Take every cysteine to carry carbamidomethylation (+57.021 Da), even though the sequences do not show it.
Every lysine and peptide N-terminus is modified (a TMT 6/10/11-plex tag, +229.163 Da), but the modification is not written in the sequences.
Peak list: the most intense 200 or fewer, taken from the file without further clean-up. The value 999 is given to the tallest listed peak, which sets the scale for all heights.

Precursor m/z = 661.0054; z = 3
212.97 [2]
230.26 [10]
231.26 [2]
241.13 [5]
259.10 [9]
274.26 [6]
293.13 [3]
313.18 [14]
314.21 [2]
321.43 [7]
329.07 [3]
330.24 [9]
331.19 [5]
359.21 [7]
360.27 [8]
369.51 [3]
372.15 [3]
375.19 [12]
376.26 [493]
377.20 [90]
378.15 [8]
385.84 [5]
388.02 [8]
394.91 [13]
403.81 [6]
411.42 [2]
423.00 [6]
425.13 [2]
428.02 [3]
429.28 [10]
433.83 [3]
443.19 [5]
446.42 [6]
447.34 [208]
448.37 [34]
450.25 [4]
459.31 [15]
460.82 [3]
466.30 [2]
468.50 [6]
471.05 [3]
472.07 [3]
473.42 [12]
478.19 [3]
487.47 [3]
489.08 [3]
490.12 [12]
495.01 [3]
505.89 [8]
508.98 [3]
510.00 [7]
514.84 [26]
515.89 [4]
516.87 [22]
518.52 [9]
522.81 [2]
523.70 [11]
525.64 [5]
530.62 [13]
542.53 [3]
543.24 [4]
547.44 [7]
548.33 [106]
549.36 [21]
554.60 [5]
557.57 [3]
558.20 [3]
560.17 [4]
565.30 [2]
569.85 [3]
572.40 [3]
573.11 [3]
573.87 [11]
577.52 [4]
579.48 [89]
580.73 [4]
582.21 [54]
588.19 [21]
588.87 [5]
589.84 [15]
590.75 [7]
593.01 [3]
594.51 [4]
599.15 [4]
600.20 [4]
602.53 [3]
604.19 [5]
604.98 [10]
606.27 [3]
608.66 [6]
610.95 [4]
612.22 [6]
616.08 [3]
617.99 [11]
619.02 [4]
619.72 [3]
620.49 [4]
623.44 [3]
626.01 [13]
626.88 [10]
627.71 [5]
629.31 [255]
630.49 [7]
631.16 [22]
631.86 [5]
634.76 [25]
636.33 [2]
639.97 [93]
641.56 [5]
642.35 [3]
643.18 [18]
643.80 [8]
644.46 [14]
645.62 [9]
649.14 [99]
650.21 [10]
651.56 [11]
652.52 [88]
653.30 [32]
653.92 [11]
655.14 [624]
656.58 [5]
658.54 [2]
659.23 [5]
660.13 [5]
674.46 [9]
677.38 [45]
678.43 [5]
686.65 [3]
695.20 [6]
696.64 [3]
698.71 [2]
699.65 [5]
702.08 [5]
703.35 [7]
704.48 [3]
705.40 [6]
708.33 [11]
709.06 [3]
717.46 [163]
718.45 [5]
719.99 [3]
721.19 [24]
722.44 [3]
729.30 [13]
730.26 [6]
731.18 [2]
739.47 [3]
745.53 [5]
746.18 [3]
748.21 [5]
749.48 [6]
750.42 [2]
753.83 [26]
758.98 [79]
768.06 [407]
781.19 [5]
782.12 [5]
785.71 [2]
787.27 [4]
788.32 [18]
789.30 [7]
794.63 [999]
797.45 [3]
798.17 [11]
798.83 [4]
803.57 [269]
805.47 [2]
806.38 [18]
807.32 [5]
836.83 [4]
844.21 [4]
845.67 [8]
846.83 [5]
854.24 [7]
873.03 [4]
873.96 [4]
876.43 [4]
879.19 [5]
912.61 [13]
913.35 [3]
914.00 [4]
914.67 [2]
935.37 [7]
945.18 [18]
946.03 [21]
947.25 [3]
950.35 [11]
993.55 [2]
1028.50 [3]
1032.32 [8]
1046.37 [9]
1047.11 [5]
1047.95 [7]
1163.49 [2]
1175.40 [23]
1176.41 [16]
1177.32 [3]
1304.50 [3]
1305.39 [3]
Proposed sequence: AADLEDTTEEETAK
Confidence: 99%
Mods: only the fixed ones | Formula: C77[13C]8H139N17[15N]2O34 | Monoisotopic mass: 1979.9941 Da | Precursor mass error: +0.1 ppm | Cleavages seen: 5 of 13 | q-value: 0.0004 | From protein: SRSF protein kinase 2 (Srpk2, O54781) | Position in protein: 325-338 | Species: Mus musculus
Peak identities: b13-H2O 2+ at 794.63, parent-H2O 3+ at 655.14, y1 at 376.26, b12 2+ at 768.06, b13 2+ at 803.57, y2 at 447.34, b11 2+ at 717.46, y3 at 548.33, y1 isotope at 377.20, b9-H2O 2+ at 579.48, b10 2+ at 652.52, b12-H2O 2+ at 758.98, y4 at 677.38, y2 isotope at 448.37, b8-H2O 2+ at 514.84, b9 at 1175.40, b9 2+ at 588.19, y3 isotope at 549.36, b9 isotope at 1176.41, y4 isotope at 678.43

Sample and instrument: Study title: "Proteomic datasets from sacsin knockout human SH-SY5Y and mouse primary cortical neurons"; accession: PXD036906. The sample is from Mus musculus. Protease used: trypsin. Precursor fragmentation: CID. Fragment masses are of low resolution, good to about 0.5 m/z.